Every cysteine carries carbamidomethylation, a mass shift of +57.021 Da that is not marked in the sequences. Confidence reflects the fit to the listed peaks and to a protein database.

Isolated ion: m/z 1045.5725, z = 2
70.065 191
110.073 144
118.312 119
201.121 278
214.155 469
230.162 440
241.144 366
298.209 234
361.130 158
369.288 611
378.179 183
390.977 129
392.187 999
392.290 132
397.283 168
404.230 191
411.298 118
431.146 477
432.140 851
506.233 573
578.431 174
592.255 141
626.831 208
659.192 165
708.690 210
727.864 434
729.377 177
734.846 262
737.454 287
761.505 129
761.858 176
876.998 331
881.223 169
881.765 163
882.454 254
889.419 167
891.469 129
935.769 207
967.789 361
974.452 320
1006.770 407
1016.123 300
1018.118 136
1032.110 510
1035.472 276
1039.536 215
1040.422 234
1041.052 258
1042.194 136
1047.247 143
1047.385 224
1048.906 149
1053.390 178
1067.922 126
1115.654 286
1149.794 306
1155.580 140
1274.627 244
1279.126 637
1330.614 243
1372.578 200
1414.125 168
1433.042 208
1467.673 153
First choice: LLALVIHPEEEVQIQACK
Est. probability: 90%
Lower-ranked matches: nothing close
Precursor error: +3.0 ppm
Bond coverage: 6 of 17
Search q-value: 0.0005
Protein match: Armadillo repeat containing 12 (ARMC12, F6ZT76)
Location: 294-311
Organism: Equus caballus
Order not shown by the fragments: L1-A3, V5-I6, P8-I14, A16-K18
Ion assignments:
  506.233 y_4
  1330.614 y_11
  298.209 b_3
  70.065 imm(P)
  378.179 y_3
  1467.673 y_12
  411.298 b_4

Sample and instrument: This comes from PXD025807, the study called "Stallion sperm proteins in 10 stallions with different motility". organism=Equus caballus. Recorded for this sample: material: spermatozoa; method: reversed-phase UHPLC, positive ESI, Q-TOF, auto MS/MS, label-free. Digestion enzyme: trypsin. For these spectra the fragmentation method was CID.